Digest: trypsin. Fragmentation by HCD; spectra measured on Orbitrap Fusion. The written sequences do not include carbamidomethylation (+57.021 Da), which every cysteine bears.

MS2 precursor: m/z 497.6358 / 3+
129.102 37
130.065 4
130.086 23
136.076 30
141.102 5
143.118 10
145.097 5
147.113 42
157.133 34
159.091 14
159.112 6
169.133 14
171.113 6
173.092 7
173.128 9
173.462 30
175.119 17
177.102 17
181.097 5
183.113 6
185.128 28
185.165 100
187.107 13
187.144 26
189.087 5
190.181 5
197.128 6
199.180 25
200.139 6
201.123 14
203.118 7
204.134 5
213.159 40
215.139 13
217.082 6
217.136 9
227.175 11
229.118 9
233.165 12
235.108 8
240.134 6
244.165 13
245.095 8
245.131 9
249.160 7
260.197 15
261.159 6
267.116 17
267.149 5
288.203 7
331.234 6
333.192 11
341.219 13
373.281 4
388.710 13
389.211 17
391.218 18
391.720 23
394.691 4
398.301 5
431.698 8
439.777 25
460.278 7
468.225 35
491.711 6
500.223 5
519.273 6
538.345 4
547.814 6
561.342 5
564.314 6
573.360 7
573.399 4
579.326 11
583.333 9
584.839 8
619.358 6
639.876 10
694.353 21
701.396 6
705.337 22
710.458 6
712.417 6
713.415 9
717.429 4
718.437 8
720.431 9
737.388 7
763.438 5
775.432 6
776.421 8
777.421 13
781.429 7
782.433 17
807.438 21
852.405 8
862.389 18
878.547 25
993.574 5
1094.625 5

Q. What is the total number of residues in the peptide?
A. The peptide has 14 residues.

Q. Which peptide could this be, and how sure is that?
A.
1. VLIATDPAHSLLIK 0.99

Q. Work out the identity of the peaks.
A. {"y(1)-H2O": 129.102, "y(1)-NH3": 130.086, "y(1)": 147.113, "a(2)": 185.165, "y(3)^2": 187.144, "b(2)": 213.159, "y(2)": 260.197, "y(3)": 373.281, "y(8)^2": 439.777, "y(10)^2": 547.814, "y(5)": 573.399, "y(11)^2": 583.333, "int(PAHSLL)": 619.358, "y(12)^2": 639.876, "y(6)": 710.458, "b(8)-H2O": 763.438, "y(8)": 878.547, "y(9)": 993.574, "y(10)": 1094.625}

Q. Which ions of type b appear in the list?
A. b2.

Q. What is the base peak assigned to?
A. The annotation at m/z 185.165 is a(2), which stands for the first 2 residues (VL), charge 1+, minus CO.